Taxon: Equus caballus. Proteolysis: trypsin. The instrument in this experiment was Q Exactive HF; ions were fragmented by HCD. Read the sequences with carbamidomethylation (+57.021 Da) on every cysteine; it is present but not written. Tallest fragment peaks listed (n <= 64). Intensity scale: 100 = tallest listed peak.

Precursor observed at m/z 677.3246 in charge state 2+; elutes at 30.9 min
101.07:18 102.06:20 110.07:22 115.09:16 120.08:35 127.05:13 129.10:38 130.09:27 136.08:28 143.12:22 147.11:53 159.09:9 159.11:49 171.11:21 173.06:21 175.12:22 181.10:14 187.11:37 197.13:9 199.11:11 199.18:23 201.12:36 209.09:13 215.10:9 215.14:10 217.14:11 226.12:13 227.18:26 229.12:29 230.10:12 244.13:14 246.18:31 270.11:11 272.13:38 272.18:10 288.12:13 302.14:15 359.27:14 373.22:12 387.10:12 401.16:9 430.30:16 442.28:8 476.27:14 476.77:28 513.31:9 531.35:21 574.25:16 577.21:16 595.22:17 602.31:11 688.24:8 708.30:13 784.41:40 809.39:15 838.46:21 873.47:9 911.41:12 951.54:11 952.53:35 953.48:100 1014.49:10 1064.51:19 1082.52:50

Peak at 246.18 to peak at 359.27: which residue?
Observed difference: 113.09. Matching residue: leucine or isoleucine (L/I). Residue mass: 113.08.

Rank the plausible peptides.
GDVEN[+0.9840]CFTAIVK
How sure: near certain, 99%

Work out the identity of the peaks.
immonium E 102.06, immonium F 120.08, y1-H2O 129.10, y1-NH3 130.09, y1 147.11, b2 173.06, a3 244.13, y2 246.18, b3 272.13, y3 359.27, b4 401.16, y4 430.30, y5 531.35, y7 838.46, y8 953.48, y9-H2O 1064.51, y9 1082.52

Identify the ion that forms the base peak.
The identity of the m/z 953.48 peak is y8: the last 8 residues (NCFTAIVK), charge 1+.